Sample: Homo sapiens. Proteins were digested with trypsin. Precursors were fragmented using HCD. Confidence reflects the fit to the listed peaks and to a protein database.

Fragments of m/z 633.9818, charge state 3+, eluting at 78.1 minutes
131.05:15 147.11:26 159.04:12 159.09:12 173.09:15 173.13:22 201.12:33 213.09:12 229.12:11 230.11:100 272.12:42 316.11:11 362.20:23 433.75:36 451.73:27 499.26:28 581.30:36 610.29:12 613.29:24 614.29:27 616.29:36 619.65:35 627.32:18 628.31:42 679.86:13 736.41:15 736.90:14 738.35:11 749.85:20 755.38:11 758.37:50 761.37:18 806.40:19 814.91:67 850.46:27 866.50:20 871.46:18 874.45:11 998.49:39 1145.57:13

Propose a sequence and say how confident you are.
(carb)-DLLNRVEDFQQHSQK, almost certain, 99%

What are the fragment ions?
147.11 = y1 +K, 362.20 = y3 +SQ, 499.26 = y4 +H, 627.32 = y5 +Q, 755.38 = y6 +Q, 451.73 = y7 2+ +F, 758.37 = y12 2+, 814.91 = y13 2+ +L, 871.46 = y14 2+ +L, 581.30 = y14 3+, 159.04 = b1 +(carb)-D, 272.12 = b2 +L, 998.49 = b8, 1145.57 = b9 +F, 173.09 = y3-NH3 2+, 610.29 = y5-NH3, 738.35 = y6-NH3, 614.29 = y10-H2O 2+, 749.85 = y12-NH3 2+, 806.40 = y13-NH3 2+, 736.41 = b6-H2O, 131.05 = a1, 628.31 = parent-NH3 3+, 201.12 = int VE-CO, 229.12 = int VE